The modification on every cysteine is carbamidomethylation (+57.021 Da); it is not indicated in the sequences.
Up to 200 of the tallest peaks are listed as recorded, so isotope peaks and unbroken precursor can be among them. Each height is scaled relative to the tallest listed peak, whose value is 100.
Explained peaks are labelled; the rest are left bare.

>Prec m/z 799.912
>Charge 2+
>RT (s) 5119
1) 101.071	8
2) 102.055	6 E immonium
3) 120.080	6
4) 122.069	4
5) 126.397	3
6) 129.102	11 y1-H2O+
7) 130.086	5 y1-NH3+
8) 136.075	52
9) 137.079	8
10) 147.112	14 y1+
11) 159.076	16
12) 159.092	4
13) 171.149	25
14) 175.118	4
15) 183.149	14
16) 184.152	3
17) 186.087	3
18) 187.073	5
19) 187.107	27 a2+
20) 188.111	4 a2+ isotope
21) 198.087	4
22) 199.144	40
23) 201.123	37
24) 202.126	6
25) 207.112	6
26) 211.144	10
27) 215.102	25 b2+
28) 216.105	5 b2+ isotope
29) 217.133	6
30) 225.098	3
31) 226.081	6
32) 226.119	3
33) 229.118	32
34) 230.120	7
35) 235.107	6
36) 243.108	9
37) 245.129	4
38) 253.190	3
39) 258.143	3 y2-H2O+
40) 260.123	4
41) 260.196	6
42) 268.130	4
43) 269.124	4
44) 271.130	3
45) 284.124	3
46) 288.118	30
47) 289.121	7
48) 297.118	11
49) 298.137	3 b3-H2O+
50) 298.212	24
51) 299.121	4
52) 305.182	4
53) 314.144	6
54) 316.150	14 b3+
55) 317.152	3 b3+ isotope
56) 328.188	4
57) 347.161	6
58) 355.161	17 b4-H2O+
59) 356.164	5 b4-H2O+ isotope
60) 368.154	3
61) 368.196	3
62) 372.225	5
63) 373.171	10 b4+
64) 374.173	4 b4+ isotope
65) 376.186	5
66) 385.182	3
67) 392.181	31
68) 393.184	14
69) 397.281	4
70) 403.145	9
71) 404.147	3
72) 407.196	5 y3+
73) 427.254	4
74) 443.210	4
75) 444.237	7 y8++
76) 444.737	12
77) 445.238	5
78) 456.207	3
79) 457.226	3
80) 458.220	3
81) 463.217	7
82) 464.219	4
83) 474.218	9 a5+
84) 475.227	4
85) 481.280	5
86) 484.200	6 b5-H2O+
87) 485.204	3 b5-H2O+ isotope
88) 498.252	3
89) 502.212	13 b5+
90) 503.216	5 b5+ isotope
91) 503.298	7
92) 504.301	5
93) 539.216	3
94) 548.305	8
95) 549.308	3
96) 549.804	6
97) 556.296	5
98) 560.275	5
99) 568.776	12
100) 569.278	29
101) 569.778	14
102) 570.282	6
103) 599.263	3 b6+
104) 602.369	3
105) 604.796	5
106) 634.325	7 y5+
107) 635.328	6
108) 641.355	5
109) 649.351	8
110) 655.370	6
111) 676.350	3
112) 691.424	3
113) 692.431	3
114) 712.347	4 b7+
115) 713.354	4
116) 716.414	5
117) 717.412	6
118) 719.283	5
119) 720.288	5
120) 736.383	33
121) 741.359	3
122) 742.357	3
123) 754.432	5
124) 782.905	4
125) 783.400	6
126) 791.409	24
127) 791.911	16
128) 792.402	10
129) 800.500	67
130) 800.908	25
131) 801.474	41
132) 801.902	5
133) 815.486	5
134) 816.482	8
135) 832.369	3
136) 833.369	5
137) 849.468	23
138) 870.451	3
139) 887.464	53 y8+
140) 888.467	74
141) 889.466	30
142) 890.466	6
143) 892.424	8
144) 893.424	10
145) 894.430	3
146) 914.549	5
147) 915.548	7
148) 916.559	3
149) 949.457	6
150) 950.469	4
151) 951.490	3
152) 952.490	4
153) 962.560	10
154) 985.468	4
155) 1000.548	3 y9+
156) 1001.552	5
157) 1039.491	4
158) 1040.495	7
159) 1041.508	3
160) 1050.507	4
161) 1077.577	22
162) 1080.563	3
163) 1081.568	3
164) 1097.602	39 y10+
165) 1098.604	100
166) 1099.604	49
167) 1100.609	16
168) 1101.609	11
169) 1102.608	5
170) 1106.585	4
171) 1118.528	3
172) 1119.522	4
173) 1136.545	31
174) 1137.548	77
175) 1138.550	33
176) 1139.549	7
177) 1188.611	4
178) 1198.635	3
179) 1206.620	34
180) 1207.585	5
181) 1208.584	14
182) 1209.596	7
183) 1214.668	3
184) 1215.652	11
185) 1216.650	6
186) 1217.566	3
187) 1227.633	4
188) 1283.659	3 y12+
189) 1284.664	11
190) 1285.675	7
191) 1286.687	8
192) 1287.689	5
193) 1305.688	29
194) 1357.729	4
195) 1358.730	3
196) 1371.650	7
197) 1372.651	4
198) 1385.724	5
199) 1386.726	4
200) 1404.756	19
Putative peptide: DVTGEPLPGVNIMEK (prob. 0.99)
PTMs: none
Formula: C69H115N17O24S
Measured neutral mass: 1597.809 Da
Another precursor seems to contribute: DIYAPFTDEEISAK (2+, m/z 799.88): 229.118: b2+, 305.182: y3+, 392.181: b3+, 463.217: b4+, 676.350: y6+, 892.424: y8+, 1039.491: y9+, 1136.545: y10+, 1207.585: y11+

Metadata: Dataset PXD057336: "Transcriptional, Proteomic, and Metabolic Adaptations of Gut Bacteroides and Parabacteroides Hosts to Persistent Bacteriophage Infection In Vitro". Proteins were subjected to digestion with trypsin. Fragmentation: HCD; instrument: Orbitrap Exploris 480.